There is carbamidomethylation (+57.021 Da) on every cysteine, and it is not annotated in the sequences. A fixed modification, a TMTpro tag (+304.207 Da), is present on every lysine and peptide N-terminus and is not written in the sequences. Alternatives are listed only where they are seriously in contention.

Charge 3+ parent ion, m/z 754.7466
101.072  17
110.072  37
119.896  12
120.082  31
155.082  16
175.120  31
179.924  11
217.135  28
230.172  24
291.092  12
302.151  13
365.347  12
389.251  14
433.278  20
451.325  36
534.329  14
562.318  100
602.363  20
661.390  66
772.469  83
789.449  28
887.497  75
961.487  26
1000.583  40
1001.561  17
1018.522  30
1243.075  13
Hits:
1. QEVQGDGPFLDGINVTIR (confidence 0.99)
Modifications: only the fixed ones | Molecular formula: C93[13C]7H161N25[15N]2O32 | Monoisotopic mass: 2261.1977 Da | Precursor mass error: +9.0 ppm | Explained intensity: 76% | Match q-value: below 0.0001 | Neutral mass: 2261.218 Da
Annotation:
m/z 175.120: y1
m/z 389.251: y3
m/z 602.363: y5
m/z 772.469: y7
m/z 887.497: y8
m/z 1000.583: y9
m/z 433.278: b1
m/z 562.318: b2
m/z 661.390: b3
m/z 789.449: b4
m/z 961.487: b6
m/z 1018.522: b7
m/z 534.329: a2
m/z 155.082: internal GP
m/z 302.151: internal GPF
m/z 101.072: immonium Q
m/z 120.082: immonium F

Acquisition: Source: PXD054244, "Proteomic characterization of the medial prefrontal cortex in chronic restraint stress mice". Sample organism: Mus musculus. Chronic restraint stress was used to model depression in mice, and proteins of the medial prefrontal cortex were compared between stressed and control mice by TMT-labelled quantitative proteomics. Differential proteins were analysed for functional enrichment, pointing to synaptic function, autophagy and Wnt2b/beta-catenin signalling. Sample conditions: material: medial prefrontal cortex. Digestion protease: trypsin. Analysis was carried out on Orbitrap Fusion Lumos.